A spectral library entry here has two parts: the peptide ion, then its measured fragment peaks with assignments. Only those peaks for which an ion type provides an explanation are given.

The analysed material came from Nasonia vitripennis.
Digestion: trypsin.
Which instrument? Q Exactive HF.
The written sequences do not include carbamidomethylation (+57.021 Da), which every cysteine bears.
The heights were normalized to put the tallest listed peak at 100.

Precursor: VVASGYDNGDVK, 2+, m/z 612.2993
129.102 20 y_1-18
136.075 6 Imm-Y
147.113 14 y_1
171.149 100 a_2
199.144 56 b_2
270.179 12 b_3
418.230 5 y_4
647.298 6 y_6
867.379 17 y_8
954.413 22 y_9
1025.449 55 y_10
ID confidence: very strong

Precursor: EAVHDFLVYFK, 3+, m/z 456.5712
102.055 8 a_1
110.071 13 Imm-H
120.081 65 Imm-F
129.102 34 y_1-18
130.086 25 y_1-17
136.075 35 Imm-Y
147.112 56 y_1
173.092 5 a_2
183.075 3 b_2-18
185.164 6 internal-LV-28
213.160 3 internal-LV
235.144 13 internal-VY-28
237.133 3 internal-VH
253.092 12 internal-HD
263.138 20 internal-VY
267.617 3 b_5-18^2
276.169 10 y_2-18
278.659 2 y_4^2
283.144 27 internal-YF-28
294.180 75 y_2
311.137 8 internal-YF
352.161 7 internal-VHD
400.161 2 internal-HDF
419.203 17 b_4-18
513.246 3 internal-HDFL
534.229 99 b_5-18
534.776 9 y_8^2
552.243 2 b_5
556.311 55 y_4
669.393 5 y_5
681.297 100 b_6-18
699.319 6 b_6
794.382 36 b_7-18
812.395 5 b_7
ID confidence: very strong

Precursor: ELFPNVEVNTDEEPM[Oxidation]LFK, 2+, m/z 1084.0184
215.139 52 a_2
225.123 16 b_2-18
243.133 74 b_2
294.181 23 y_2
311.171 67 internal-PNV
440.214 76 internal-PNVE
539.280 40 internal-PNVEV
651.354 100 y_5
682.355 20 b_6-18
700.367 23 b_6
780.402 18 y_6
857.421 25 y_15-64^2
880.915 16 y_15-17^2
889.421 54 y_15^2
909.435 23 y_7
962.952 19 y_16^2
1024.463 23 y_8
1125.512 34 y_9
1175.562 39 y_10-64
1239.555 86 y_10
1274.621 34 y_11-64
1338.626 61 y_11
1403.670 46 y_12-64
1449.659 15 y_12-18
1467.669 66 y_12
1566.745 26 y_13
1777.835 35 y_15
ID confidence: very strong

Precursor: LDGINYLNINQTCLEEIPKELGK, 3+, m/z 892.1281
201.123 18 a_2
229.118 20 b_2
286.139 50 b_3
317.218 16 y_3
353.218 50 internal-KEL-18
371.230 24 internal-KEL
391.195 17 internal-INY
671.410 100 y_6
886.460 40 y_15^2
943.488 21 y_16^2
1000.034 19 y_17^2
1000.533 25 y_17^2+i
1042.576 22 y_9
1138.579 22 y_19^2
1155.658 15 y_10
1315.688 22 y_11
1416.736 17 y_12
ID confidence: very strong

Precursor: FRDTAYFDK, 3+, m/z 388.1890
84.081 26 Imm-K-17
120.081 53 Imm-F
129.102 43 y_1-18
130.086 20 y_1-17
136.075 100 Imm-Y
147.113 41 y_1
244.129 8 y_2-18
245.112 3 y_2-17
251.623 6 b_4-18^2
260.630 2 b_4^2
262.139 46 y_2
287.149 6 b_2-17
304.176 3 b_2
409.208 46 y_3
419.202 11 b_3
492.255 14 a_4
502.241 11 b_4-18
520.251 33 b_4
563.291 15 a_5
572.271 28 y_4
591.288 33 b_5
643.303 2 y_5
ID confidence: very strong

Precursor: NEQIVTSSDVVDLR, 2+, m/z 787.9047
175.119 11 y_1
185.164 8 internal-IV-28
213.159 7 internal-IV
214.154 10 internal-QI-28
216.097 13 a_2
226.082 8 b_2-18
242.149 10 internal-QI
244.092 26 b_2
258.107 6 internal-EQ
288.202 61 y_2
314.170 6 internal-DVV
354.139 8 b_3-18
355.122 12 b_3-17
372.150 97 b_3
403.229 9 y_3
457.240 7 a_4
468.208 6 b_4-17
485.234 34 b_4
502.298 8 y_4
584.300 7 b_5
601.366 17 y_5
657.353 5 y_12-18^2
716.394 9 y_6
803.424 18 y_7
890.456 37 y_8
974.448 8 b_9
991.503 100 y_9
1072.559 4 y_10-18
1090.571 96 y_10
1203.654 36 y_11
1331.714 7 y_12
ID confidence: very strong